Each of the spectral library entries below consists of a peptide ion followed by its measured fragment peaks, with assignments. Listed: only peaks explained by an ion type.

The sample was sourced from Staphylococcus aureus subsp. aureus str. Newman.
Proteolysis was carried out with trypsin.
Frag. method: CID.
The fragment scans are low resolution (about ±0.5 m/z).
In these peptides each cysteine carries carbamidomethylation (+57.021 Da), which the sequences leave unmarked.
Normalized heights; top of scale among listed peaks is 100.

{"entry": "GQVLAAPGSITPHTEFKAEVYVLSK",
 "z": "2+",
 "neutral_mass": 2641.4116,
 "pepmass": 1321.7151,
 "mzs": [523.32, 540.39, 708.57, 837.58, 908.51, 977.57, 995.61, 1003.76, 1043.23, 1052.32, 1087.88, 1123.16, 1148.79, 1179.71, 1183.71, 1205.10, 1248.82, 1413.93, 1414.82, 1459.98, 1550.99, 1629.96, 1647.85, 1648.85, 1735.04, 1749.05, 1749.95, 1861.99, 1862.90, 1934.97, 1948.96],
 "intensities": [5, 13, 6, 6, 7, 4, 10, 6, 18, 100, 29, 9, 10, 5, 6, 9, 10, 7, 8, 5, 6, 4, 49, 34, 5, 22, 17, 8, 4, 10, 5],
 "assignment": ["b6-NH3+", "b6+", "y6+", "y7+", "y8+", "b11-H2O+", "b11+", "y18++", "y19-H2O++", "y19++", "y20++", "y21++", "b22++", "y22++", "y10+", "b23++", "b24++", "y12+", "y12+ 13C", "b15+", "y13+", "y14-H2O+", "y14+", "y14+ 13C", "b17+", "y15+", "y15+ 13C", "y16+", "y16+ 13C", "b19+", "y17+"]}
Confidence: 0.99

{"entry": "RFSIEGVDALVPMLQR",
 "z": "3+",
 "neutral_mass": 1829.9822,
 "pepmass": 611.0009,
 "mzs": [322.77, 372.43, 488.18, 529.37, 544.93, 585.46, 594.48, 644.39, 645.39, 743.50, 744.53, 856.57, 904.52, 975.62, 976.60, 1088.61, 1089.67, 1187.77],
 "intensities": [12, 3, 11, 6, 39, 15, 100, 87, 16, 18, 3, 2, 2, 8, 2, 9, 6, 6],
 "assignment": ["y5++", "y6++", "b9++", "y4-H2O+", "b10++", "b11-H2O++", "b11++", "y5+", "y5+ 13C", "y6+", "y6+ 13C", "y7+", "b8+", "b9+", "b9+ 13C", "b10+", "b10+ 13C", "b11+"]}
Confidence: 0.99

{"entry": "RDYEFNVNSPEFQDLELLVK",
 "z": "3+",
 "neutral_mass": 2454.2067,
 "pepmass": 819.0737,
 "mzs": [563.32, 601.51, 666.06, 709.39, 714.41, 766.74, 807.45, 825.43, 829.57, 924.42, 925.38, 992.66, 1038.62, 1039.63, 1048.86, 1104.64, 1105.78, 1125.59, 1330.82, 1331.94],
 "intensities": [16, 11, 100, 22, 11, 22, 35, 19, 11, 31, 11, 16, 22, 18, 38, 11, 28, 30, 36, 17],
 "assignment": ["b9++", "y5+", "y11++", "y12++", "y6+", "y13++", "b6-H2O+", "b6+", "y7+", "b7+", "b7+ 13C", "b16++", "b8+", "b8+ 13C", "b17++", "y9+", "b18++", "b9+", "y11+", "y11+ 13C"]}
Confidence: 0.99

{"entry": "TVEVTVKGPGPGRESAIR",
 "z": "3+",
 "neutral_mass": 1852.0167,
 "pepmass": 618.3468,
 "mzs": [201.05, 330.32, 411.18, 446.29, 508.90, 512.26, 513.35, 520.42, 530.31, 548.94, 551.94, 604.08, 612.96, 662.57, 713.14, 762.60, 818.25, 827.19],
 "intensities": [3, 6, 2, 2, 20, 4, 2, 6, 2, 54, 48, 11, 9, 18, 51, 31, 9, 100],
 "assignment": ["b2+", "b3+", "b4-H2O+", "y4+", "y15+++", "b5-H2O+", "b5-H2O+ 13C", "y10++", "b5+", "y11++", "y16+++", "y12-H2O++", "y12++", "y13++", "y14++", "y15++", "y16-H2O++", "y16++"]}
Confidence: 0.99

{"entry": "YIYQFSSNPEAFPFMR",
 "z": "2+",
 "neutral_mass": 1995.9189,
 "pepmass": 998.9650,
 "mzs": [533.30, 550.29, 568.38, 697.39, 715.33, 716.29, 768.38, 769.45, 779.52, 784.39, 802.47, 861.13, 897.35, 985.55, 1108.58, 1109.53, 1195.65, 1196.60, 1212.51, 1229.53, 1282.63, 1283.69, 1300.57, 1301.63, 1411.77, 1412.78, 1429.69, 1430.75, 1431.76, 1447.67, 1448.69, 1557.82, 1822.82, 1823.86],
 "intensities": [7, 100, 6, 52, 9, 5, 47, 13, 5, 6, 5, 34, 6, 7, 16, 8, 23, 6, 4, 5, 34, 30, 22, 11, 6, 5, 27, 29, 7, 55, 23, 6, 4, 4],
 "assignment": ["y4-NH3+", "y4+", "b4+", "y5+", "b5+", "b5+ 13C", "y6+", "y6+ 13C", "y13++", "b6-H2O+", "b6+", "y14++", "y7+", "b8-H2O+", "y9+", "y9+ 13C", "y10+", "y10+ 13C", "b10-NH3+", "b10+", "y11+", "y11+ 13C", "b11+", "b11+ 13C", "y12-H2O+", "y12-H2O+ 13C", "y12+", "b12-NH3+", "b12-NH3+ 13C", "b12+", "b12+ 13C", "y13+", "b15+", "b15+ 13C"]}
Confidence: 0.99